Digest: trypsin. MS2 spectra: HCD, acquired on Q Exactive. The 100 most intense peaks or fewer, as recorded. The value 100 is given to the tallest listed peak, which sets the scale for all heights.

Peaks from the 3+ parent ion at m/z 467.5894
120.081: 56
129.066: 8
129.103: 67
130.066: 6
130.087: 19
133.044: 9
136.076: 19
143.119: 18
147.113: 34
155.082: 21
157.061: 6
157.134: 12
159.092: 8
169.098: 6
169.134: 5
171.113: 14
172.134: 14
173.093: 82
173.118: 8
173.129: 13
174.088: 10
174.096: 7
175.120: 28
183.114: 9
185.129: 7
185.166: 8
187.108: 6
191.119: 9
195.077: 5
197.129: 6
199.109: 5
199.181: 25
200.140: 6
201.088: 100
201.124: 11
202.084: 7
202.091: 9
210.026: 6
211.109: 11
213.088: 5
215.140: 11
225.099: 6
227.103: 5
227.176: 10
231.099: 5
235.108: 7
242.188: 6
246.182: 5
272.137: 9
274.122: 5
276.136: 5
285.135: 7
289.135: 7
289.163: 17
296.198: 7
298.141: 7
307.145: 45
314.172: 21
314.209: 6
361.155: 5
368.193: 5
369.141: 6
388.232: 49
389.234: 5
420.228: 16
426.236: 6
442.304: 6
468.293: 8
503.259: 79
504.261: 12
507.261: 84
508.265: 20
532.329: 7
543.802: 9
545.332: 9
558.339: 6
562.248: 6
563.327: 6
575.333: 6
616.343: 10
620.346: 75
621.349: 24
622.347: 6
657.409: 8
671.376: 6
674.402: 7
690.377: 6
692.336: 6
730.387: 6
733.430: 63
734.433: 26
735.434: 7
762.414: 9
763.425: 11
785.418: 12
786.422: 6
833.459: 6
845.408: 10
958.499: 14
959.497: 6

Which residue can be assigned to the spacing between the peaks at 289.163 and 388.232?
The interval measures 99.069 and matches valine (V), residue mass 99.068.

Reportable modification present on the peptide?
No, nothing to report.

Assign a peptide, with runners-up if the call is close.
* NSLKIDNLDVNR (prob. 99%)

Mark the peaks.
174.09,a2
175.12,y1
202.08,b2
272.14,y2-NH3
289.16,y2
298.14,b3-NH3
388.23,y3
389.23,y3 M+1
426.24,b4-NH3
442.30,SLKI internal
503.26,y4
504.26,y4 M+1
543.80,y9^2
616.34,y5
671.38,b6
730.39,y6
785.42,b7
786.42,b7 M+1
845.41,y7
958.50,y8
959.50,y8 M+1

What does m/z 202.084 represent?
That peak, m/z 202.084, is b2: the first 2 residues (NS), charge 1+.